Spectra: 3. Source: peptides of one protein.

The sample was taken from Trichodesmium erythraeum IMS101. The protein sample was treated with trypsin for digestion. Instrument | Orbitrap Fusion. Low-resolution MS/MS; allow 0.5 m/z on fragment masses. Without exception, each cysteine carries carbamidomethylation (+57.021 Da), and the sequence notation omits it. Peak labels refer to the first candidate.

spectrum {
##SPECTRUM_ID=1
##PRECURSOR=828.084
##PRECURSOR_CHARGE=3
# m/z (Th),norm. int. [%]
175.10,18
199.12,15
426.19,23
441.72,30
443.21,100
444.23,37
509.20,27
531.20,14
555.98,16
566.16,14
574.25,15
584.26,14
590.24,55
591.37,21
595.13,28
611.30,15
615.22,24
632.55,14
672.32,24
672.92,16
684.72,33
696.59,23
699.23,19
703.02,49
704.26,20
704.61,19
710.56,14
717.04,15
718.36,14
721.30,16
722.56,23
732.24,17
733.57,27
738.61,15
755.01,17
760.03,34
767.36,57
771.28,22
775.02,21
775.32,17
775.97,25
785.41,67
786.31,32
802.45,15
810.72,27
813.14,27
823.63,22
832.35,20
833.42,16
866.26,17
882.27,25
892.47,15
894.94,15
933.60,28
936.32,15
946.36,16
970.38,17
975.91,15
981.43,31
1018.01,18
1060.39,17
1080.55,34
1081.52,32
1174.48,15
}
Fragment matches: 175.10 -> y1 +R | 443.21 -> y4 +PGN | 590.24 -> y5 +F | 832.35 -> y7 +EI | 946.36 -> y8 +N | 1060.39 -> y9 +N | 1174.48 -> y10 +N | 509.20 -> b4 | 672.32 -> b5 +Y | 785.41 -> b6 +L | 441.72 -> b7^2 +P | 981.43 -> b8 +V | 1080.55 -> b9 +V | 426.19 -> y4-NH3 | 767.36 -> b6-H2O | 703.02 -> b12-H2O^2 | 760.03 -> b13-H2O^2 | 444.23 -> y4 M+1 | 591.37 -> y5 M+1 | 786.31 -> b6 M+1
Possible sequences: {"EIHEYLPVVVENNNEIFPGNR": 0.99}

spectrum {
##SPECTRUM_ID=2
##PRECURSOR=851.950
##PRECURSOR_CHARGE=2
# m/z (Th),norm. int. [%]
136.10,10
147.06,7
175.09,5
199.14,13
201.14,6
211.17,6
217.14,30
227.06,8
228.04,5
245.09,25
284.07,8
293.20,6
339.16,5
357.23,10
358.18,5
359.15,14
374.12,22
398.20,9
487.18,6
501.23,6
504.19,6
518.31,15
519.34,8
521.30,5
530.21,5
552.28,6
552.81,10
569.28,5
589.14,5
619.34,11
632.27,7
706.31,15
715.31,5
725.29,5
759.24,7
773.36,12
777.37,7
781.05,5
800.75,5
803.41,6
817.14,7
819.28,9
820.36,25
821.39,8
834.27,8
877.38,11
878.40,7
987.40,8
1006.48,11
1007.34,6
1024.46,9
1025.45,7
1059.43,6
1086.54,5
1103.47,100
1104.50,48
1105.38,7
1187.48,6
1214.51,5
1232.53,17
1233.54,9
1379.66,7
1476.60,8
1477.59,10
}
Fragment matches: 175.09 -> y1 +R | 518.31 -> y4 +PVF | 619.34 -> y5 +T | 706.31 -> y6 +S | 820.36 -> y7 +N | 1006.48 -> y8 +W | 1103.47 -> y9 +P | 552.28 -> y9^2 | 1232.53 -> y10 +E | 1379.66 -> y11 +F | 1476.60 -> y12 +P | 227.06 -> b2 +LI | 501.23 -> y4-NH3 | 803.41 -> y7-NH3 | 1086.54 -> y9-NH3 | 1214.51 -> y10-H2O | 199.14 -> a2 | 821.39 -> y7 M+1 | 1007.34 -> y8 M+1 | 1104.50 -> y9 M+1 | 1233.54 -> y10 M+1
Possible sequences: {"LIPFEPWNSTPVFR": 0.99}

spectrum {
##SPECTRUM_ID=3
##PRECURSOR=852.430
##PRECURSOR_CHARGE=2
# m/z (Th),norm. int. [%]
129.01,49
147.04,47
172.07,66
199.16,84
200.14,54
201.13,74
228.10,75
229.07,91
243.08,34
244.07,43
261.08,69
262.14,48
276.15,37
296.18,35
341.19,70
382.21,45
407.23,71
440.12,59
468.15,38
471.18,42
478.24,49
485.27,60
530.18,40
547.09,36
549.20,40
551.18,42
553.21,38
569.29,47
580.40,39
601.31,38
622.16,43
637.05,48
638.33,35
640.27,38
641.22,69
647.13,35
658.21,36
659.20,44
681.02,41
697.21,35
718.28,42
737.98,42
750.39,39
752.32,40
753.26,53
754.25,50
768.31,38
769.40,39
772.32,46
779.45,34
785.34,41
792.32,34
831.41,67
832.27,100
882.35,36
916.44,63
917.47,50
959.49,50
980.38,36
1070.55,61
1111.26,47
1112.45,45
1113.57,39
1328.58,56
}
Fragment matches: 147.04 -> y1 +K | 407.23 -> y3 +FL | 478.24 -> y4 +A | 641.22 -> y5 +Y | 769.40 -> y6 +Q | 916.44 -> y7 +F | 1328.58 -> y11 | 172.07 -> b2 +NG | 229.07 -> b3 +G | 547.09 -> b6 +FGN | 129.01 -> y1-H2O | 530.18 -> b6-NH3 | 201.13 -> a3
Possible sequences: {"NGGFGNQIFQYAFLK": 0.99}

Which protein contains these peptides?
Methyltransferase FkbM family (Tery_2946, Q110G4).

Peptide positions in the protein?
NGGFGNQIFQYAFLK (220-234), EIHEYLPVVVENNNEIFPGNR (261-281), LIPFEPWNSTPVFR (451-464).

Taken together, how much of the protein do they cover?
Coverage: 50 of 786 residues, 6%.